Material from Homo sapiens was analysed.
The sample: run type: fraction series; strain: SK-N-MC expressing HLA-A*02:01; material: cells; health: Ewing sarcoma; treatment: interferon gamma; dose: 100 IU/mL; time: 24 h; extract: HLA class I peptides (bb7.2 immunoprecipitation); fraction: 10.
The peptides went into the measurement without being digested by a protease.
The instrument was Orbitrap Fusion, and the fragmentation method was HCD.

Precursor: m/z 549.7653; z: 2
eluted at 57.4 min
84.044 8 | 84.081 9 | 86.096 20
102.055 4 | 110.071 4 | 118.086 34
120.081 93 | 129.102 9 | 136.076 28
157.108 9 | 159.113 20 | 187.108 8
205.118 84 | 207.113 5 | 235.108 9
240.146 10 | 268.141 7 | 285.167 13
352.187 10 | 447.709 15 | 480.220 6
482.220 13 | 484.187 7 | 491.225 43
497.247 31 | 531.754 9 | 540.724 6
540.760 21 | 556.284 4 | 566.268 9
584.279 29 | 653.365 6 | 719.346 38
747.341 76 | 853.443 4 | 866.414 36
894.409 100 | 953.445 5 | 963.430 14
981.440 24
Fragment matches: 84.04 imm(Q-NH3), 118.09 y1+, 120.08 imm(F), 136.08 imm(Y), 187.11 y2-H2O+, 205.12 y2+, 207.11 int. FS-CO, 235.11 int. FS, 268.14 b2-NH3+, 285.17 b2+, 352.19 y3+, 447.71 b7++, 480.22 b4-NH3+, 482.22 b8-H2O++, 491.23 b8++, 497.25 b4+, 540.76 p-H2O++, 556.28 a5+, 566.27 b5-H2O+, 584.28 b5+, 719.35 a6+, 747.34 b6+, 866.41 a7+, 894.41 b7+, 953.45 a8+, 963.43 b8-H2O+, 981.44 b8+
Match: RQPDSYFSV
Confidence in the match: 99%
Lower-ranked matches: none found
Modified residues: none
Chemical formula: C49H71N13O16
Calculated monoisotopic mass: 1097.5142 Da
Backbone bonds with an ion: 6 of 8
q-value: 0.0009
Source protein: Cysteine protease ATG4B (ATG4B, Q9Y4P1)
Protein positions: 103-111
Protein's organism: Homo sapiens
Residues the ladder does not order: R1-Q2, P3-D4